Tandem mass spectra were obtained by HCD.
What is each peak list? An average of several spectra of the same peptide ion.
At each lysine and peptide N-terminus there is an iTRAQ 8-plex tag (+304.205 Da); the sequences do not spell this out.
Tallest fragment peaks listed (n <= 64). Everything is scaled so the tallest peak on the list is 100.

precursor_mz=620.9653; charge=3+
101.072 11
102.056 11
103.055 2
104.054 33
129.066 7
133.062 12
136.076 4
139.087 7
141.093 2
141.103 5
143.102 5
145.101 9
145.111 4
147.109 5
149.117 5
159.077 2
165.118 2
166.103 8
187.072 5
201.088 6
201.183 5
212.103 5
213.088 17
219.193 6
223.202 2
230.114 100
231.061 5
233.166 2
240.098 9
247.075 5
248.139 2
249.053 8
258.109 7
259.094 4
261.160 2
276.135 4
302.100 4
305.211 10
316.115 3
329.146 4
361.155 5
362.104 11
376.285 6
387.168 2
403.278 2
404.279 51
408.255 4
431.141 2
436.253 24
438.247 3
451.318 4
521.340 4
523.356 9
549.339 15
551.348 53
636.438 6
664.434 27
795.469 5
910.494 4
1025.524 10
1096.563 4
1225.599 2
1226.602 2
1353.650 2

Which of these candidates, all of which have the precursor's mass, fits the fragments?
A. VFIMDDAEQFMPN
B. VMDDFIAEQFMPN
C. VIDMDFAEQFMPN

The answer is A.

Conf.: secure, 99%
Peak annotations:
* 133.062 = y1+ +N
* 230.114 = y2+ +P
* 361.155 = y3+ +M
* 404.279 = b1+ +V
* 551.348 = b2+ +F
* 664.434 = b3+ +I
* 795.469 = b4+ +M
* 910.494 = b5+ +D
* 1025.524 = b6+ +D
* 1096.563 = b7+ +A
* 1225.599 = b8+ +E
* 1353.650 = b9+ +Q
* 212.103 = y2-H2O+
* 213.088 = y2-NH3+
* 376.285 = a1+
* 523.356 = a2+
* 636.438 = a3+
* 159.077 = int. DA-CO
* 187.072 = int. DA
* 201.088 = int. AE
* 231.061 = int. DD
* 233.166 = int. FI-CO
* 240.098 = int. EQ-H2O
* 247.075 = int. MD
* 248.139 = int. QF-CO
* 258.109 = int. EQ
* 261.160 = int. FI
* 276.135 = int. QF
* 302.100 = int. DDA
* 316.115 = int. DAE
* 329.146 = int. AEQ
* 362.104 = int. MDD
* 431.141 = int. DDAE
* 101.072 = immonium Q
* 102.056 = immonium E
* 104.054 = immonium M
* 305.211 = tag ion
* 1226.602 = b8+ 13C